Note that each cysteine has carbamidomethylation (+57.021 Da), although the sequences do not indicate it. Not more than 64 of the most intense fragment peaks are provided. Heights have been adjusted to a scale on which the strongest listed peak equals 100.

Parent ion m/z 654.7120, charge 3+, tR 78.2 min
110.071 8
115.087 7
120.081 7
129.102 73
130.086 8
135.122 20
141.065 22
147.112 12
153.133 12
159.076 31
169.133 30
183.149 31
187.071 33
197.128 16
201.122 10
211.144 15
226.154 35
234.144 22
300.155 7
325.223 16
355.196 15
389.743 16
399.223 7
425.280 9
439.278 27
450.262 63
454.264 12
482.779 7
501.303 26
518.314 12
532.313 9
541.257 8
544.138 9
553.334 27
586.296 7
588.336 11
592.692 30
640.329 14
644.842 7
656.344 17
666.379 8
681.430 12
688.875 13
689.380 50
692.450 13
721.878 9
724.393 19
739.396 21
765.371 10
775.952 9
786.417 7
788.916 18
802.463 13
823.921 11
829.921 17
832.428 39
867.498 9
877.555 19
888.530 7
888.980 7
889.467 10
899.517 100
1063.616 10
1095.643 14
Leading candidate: GEPKEVVKPVPITSPAVSK (99%)
Mods: none
Monoisotopic mass: 1961.1197 Da
Precursor error: -2.8 ppm
Explained intensity: 67%
Cleavages seen: 14 of 18
Source protein: PDZ and LIM domain protein 5 (PDLIM5, Q96HC4)
Position in protein: 98-116
Neutral mass: 1961.114 Da
Peak identities:
129.102,y1-18
130.086,y1-17
147.112,y1
159.076,a2
169.133,PV-28 internal
183.149,PI-28 internal
187.071,b2
197.128,PV internal
211.144,PI internal
226.154,PK internal
234.144,y2
325.223,VKP internal
355.196,EPK internal
399.223,PITS internal
450.262,y9^2+
454.264,PKEV internal
482.779,b9^2+
501.303,y5
532.313,b10^2+
541.257,b5
553.334,PKEVV internal
588.336,y6
592.692,y17^3+
640.329,b6
681.430,PKEVVK internal
689.380,y7
739.396,b7
775.952,y15^2+
802.463,y8
867.498,b8
888.530,y17^2+
899.517,y9
1063.616,b10
1095.643,y11

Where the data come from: Species of origin: Homo sapiens. The digest was prepared with trypsin. Method used for fragmentation: HCD.